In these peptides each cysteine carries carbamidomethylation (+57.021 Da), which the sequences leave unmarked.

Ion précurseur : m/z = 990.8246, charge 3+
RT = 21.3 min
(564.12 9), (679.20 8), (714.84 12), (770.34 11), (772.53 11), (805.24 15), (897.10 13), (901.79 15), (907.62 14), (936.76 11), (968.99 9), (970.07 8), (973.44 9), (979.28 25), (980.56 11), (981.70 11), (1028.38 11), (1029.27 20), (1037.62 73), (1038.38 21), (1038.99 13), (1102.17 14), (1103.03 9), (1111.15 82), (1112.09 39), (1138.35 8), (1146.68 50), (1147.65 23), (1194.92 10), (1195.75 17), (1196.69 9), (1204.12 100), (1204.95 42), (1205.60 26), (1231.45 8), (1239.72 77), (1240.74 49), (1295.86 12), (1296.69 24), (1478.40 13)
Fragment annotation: 564.12 b5, 679.20 b6, 770.34 y7, 772.53 y14^2, 907.62 y25^3, 980.56 b18^2, 1037.62 y19^2, 1102.17 y20-18^2, 1111.15 y20^2, 1146.68 y21^2, 1195.75 y11-18 or y22-17^2, 1204.12 y22^2, 1239.72 y23^2
Proposed peptides:
* YSELADAFSNTVEDQSDSLKPVADKLK, 0.90
Monoisotopic mass: 2969.4506 Da | Bond coverage: 9 of 26 | Neutral mass: 2969.452 Da | Order not shown by the fragments: Y1-S2, E3-L4, S9-E13, D14-S18, L19-K20, P21-K27

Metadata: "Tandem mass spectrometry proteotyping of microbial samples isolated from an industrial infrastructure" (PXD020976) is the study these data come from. Proteolysis: trypsin. The experiment used LTQ Orbitrap as its mass spectrometer. The fragment scans are low resolution (about ±0.5 m/z).